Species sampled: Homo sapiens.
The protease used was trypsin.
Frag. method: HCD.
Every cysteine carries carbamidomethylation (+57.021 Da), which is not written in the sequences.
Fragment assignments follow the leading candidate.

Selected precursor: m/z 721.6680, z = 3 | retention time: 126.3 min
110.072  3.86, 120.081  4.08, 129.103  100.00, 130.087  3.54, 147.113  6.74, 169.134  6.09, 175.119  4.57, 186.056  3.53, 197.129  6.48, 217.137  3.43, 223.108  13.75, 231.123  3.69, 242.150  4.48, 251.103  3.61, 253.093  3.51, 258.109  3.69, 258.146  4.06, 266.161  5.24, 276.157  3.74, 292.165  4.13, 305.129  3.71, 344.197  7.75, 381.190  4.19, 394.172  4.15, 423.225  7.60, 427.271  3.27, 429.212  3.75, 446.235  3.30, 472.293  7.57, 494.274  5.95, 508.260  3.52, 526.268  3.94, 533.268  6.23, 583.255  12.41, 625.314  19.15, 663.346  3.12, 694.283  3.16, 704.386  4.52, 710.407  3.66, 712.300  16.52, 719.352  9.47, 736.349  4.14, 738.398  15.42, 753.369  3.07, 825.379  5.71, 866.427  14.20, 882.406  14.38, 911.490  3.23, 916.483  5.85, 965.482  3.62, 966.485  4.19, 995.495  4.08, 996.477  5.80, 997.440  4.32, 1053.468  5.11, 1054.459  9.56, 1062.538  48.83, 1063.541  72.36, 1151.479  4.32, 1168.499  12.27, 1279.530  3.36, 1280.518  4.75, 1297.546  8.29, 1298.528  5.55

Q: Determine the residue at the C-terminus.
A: Lysine [K].

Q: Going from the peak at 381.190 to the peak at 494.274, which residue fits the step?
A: The gap is 113.084, which matches leucine or isoleucine (L/I), residue mass 113.084.

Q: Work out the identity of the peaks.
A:
  110.072 imm. H
  120.081 imm. F
  129.103 y1-H2O
  130.087 y1-NH3
  147.113 y1
  258.146 y2-H2O
  266.161 b2
  276.157 y2
  381.190 b3
  423.225 y3
  494.274 b4
  583.255 y4
  625.314 b5
  694.283 y5-H2O
  710.407 a6
  712.300 y5
  738.398 b6
  825.379 y6
  882.406 y7
  995.495 b8
  997.440 y8
  1054.459 y9
  1151.479 y10-NH3
  1168.499 y10
  1279.530 y11-H2O
  1280.518 y11-NH3
  1297.546 y11

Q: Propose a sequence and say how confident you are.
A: {"KHDIMIQENGN[+0.9840]GLECFEK": 0.90, "KHDIMIQEN[+0.9840]GNGLECFEK": 0.10}
The fragments leave the site open.
Another precursor seems to contribute: SYKPVFWSPSSR, charge 2, m/z 720.87; its peaks: y1 175.119, b2 251.103, y4 446.235, y5 533.268, y6 719.352, y8 965.482, y9 1062.538